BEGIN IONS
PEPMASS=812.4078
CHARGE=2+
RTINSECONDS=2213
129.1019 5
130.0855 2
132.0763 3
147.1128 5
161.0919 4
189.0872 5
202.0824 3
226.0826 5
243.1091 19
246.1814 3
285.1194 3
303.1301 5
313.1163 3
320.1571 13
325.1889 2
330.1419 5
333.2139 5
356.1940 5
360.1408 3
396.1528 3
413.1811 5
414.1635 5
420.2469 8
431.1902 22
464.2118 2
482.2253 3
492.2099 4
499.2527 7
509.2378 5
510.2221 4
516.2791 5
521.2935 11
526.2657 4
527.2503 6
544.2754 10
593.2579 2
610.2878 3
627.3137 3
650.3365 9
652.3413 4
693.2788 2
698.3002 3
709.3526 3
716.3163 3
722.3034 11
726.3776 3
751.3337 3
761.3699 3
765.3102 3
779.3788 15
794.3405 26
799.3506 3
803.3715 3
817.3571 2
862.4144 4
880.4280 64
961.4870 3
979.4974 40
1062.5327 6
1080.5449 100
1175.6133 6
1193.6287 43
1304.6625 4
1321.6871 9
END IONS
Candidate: TSNQLTVTEETSSVK
Match confidence: very strong, 99%
Next best: none in contention
Formula: C66H114N18O29
Precursor mass error: +0.7 ppm
Matched intensity: 79%
From protein: NusG-like N-terminal domain-containing protein (KIW84_076627, A0A9D5A1E2)
Residues: 263-277
Protein's organism: Pisum sativum
Precursor neutral mass: 1622.801 Da
Residues whose order the peaks leave open: T1-S2
Explained peaks: y1 147.1128, y2 246.1814, y3 333.2139, y4 420.2469, y5 521.2935, y6 650.3365, y7 779.3788, y8 880.4280, y9 979.4974, y10 1080.5449, y11 1193.6287, y12 1321.6871, b2 189.0872, b3 303.1301, b4 431.1902, b5 544.2754, y1-H2O 129.1019, y1-NH3 130.0855, y7-H2O 761.3699, y8-H2O 862.4144, y9-H2O 961.4870, y10-H2O 1062.5327, y11-H2O 1175.6133, y12-NH3 1304.6625, y12-H2O++ 652.3413, b3-H2O 285.1194, b4-H2O 413.1811, b4-NH3 414.1635, b5-H2O 526.2657, b5-NH3 527.2503, b6-H2O 627.3137, b7-H2O 726.3776, a2 161.0919, a5 516.2791, SN internal 202.0824, NQ internal 243.1091, SNQ internal 330.1419, NQL internal 356.1940, TEE internal 360.1408

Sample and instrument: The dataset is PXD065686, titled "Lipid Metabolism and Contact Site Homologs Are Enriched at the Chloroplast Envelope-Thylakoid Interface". The sample was obtained from Lathyrus oleraceus. Conditions of this sample: material: chloroplast membrane fraction; extract: sucrose gradient membrane fraction, in-gel tryptic digest. Protein digestion was performed with trypsin. Analysis was carried out on Orbitrap Eclipse.